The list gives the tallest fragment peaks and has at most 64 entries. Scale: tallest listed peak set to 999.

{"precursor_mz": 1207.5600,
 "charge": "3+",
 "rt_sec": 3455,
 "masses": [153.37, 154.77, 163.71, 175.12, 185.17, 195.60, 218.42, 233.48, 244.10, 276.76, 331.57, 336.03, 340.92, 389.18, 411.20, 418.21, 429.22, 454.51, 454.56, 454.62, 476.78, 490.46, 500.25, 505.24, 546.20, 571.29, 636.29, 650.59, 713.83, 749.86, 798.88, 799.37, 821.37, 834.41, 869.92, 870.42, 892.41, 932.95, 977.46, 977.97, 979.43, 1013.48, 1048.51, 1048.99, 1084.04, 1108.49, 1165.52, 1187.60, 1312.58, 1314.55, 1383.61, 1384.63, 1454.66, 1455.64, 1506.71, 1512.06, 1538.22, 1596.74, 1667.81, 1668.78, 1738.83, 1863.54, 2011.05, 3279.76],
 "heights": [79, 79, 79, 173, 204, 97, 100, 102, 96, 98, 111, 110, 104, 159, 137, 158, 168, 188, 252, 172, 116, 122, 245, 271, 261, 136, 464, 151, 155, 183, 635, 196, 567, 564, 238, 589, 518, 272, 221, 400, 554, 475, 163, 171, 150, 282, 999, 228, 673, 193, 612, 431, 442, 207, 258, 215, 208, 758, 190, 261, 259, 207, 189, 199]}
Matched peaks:
- 175.12: y1 +R
- 418.21: y3 +NE
- 505.24: y4 +S
- 636.29: y5 +M
- 821.37: y7 +GQ
- 892.41: y8 +A
- 979.43: y9 +S
- 1108.49: y10 +E
- 1165.52: y11 +G
- 1312.58: y12 +F
- 1383.61: y13 +A
- 1454.66: y14 +A
- 546.20: b4
- 713.83: b13^2+
- 1596.74: b15 +AV
- 798.88: b15^2+
- 1667.81: b16 +A
- 834.41: b16^2+
- 1738.83: b17 +A
- 869.92: b17^2+
- 977.46: b20^2+ +SGA
- 1048.51: b22^2+ +AA
- 1084.04: b23^2+ +A
- 932.95: b19-H2O^2+
- 244.10: internal DQ
- 977.97: b20^2+ isotope
Best candidate: (ac)-MDQEPVGGVERGEAVAASGAAAAAAFGESAGQMSNER
Estimated confidence: 0.90
Lower-ranked matches: none in contention
Calculated mass: 3619.6267 Da
Error: +8.7 ppm
Bond coverage: 19 of 36
Organism: Homo sapiens
Residues the ladder does not order: M1-E4, P5-E13, A14-V15, S18-A20, G31-Q32, N35-E36

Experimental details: The sample was obtained from Homo sapiens. Peptides were generated by digestion with trypsin. How were the ions fragmented? By HCD.